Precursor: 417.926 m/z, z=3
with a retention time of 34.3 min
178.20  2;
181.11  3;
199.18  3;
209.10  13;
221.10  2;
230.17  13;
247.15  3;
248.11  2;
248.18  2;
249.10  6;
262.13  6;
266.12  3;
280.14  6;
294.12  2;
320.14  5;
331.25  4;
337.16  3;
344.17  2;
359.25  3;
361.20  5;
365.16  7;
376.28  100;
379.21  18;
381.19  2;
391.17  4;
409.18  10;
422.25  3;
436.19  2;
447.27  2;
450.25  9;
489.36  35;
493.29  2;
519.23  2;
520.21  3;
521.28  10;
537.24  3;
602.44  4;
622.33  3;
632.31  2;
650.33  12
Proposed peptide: LQHAAELIK(+229.16) (confidence 99%)
Mods: a TMT 6/10/11-plex tag on K9; Formula: C54[13C]4H99N14[15N]O15; Bond coverage: 6 of 8; Protein: Programmed cell death 6-interacting protein (Pdcd6ip, Q9WU78); Residues: 277-285; Neutral mass: 1250.756 Da
Labelled peaks:
376.28 y1
489.36 y2
379.21 b3
209.10 internal HA
230.17 intact tag
650.33 b6
409.18 internal HAAE
521.28 b5
450.25 b4
280.14 internal HAA
361.20 b3-H2O
602.44 y3
181.11 internal HA-CO
622.33 a6
266.12 internal QH
359.25 y1-NH3
337.16 internal QHA
422.25 a4
493.29 a5
632.31 b6-H2O

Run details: Sample: Mus musculus. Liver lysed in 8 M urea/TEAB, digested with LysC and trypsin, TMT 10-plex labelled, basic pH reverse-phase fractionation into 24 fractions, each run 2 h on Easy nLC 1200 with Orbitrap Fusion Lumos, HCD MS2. Digestion protease: trypsin. Instrument: Orbitrap Fusion Lumos (fragmentation by HCD).